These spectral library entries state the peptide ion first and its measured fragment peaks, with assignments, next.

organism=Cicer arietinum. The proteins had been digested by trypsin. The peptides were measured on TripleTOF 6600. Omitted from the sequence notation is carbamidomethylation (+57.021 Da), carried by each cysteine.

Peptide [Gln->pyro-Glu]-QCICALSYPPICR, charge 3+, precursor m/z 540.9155
120.08=123
129.06=49
129.10=62
133.08=62
136.08=375 imm(Y)
147.11=135
185.06=209
232.08=99 internal CA
244.07=62 a2
272.07=197 b2
294.18=197
299.10=222
307.26=62
321.68=391 y5++
345.16=62 internal ICA
357.16=90 a3
385.15=225 b3
397.24=62
401.14=62
407.27=111
414.18=111
418.17=74
429.14=49
432.19=49 internal CALS
446.17=123
448.23=49 y3
454.17=143
486.23=74
508.31=185
517.19=62 a4
525.21=296
545.19=174 b4
545.28=625 y4
547.25=52
583.33=49
616.22=251 b5
625.32=49 y5-NH3
636.37=185
640.24=99
642.34=999 y5
729.31=135 b6
748.41=49
771.32=62
783.44=367
793.46=74
798.34=62 b7-H2O
805.40=99 y6
816.34=45 b7
863.45=25
874.43=25 y7-H2O
880.39=12
880.47=62
892.43=210 y7
913.45=74
961.41=25 b8-H2O
1005.53=49 y8
1006.51=25
1010.49=25
1076.57=10 y9
1085.51=10
1171.24=11
Match confidence: almost certain, 99%

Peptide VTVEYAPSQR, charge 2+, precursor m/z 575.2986
110.07=158
136.07=79
147.11=79
156.07=119
169.09=79
173.13=396 a2
175.12=119 y1
183.11=198 b2-H2O
201.12=356 b2
209.14=453
215.14=119
229.12=237 internal VE
234.09=79
235.15=79
237.16=79
238.14=79
243.14=119
282.18=317 b3-H2O
286.15=79 y2-NH3
372.23=158
429.23=79 b4
463.22=79 internal VEYA
470.23=119 y4-NH3
487.26=556 y4
558.30=303 y5
596.26=119
601.32=119
696.32=79
697.32=79
712.32=79
720.37=79
721.36=673 y6
798.35=158
850.41=999 y7
908.45=277
912.37=79
913.38=349
914.40=119
934.48=121
949.47=519 y8
1012.46=158
1050.46=79
1172.60=79
1229.59=33
1329.68=35
Match confidence: almost certain, 99%

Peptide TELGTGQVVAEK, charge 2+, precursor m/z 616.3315
147.11=105
168.06=105
168.65=105
171.08=53
171.11=53 internal LG
185.09=105
186.09=158 internal GQ
203.10=999 a2
214.09=53
214.12=53
215.14=105
231.10=841 b2
287.14=105
347.19=368 y3
357.07=105
358.06=158
411.24=105
446.26=273 y4
484.23=105 b5-H2O
524.28=105
539.27=105
542.30=105
545.34=131 y5
556.31=105
565.25=105
598.29=105
673.39=210 y6
730.40=284 y7
742.39=105
744.43=105
831.46=192 y8
888.47=584 y9
889.50=368
898.89=44
903.46=44
958.45=44
983.54=138 y10-H2O
1001.56=631 y10
1018.37=44
1020.48=44
1023.50=44
1180.57=44
1216.56=44
1261.53=44
1458.66=47
Match confidence: almost certain, 99%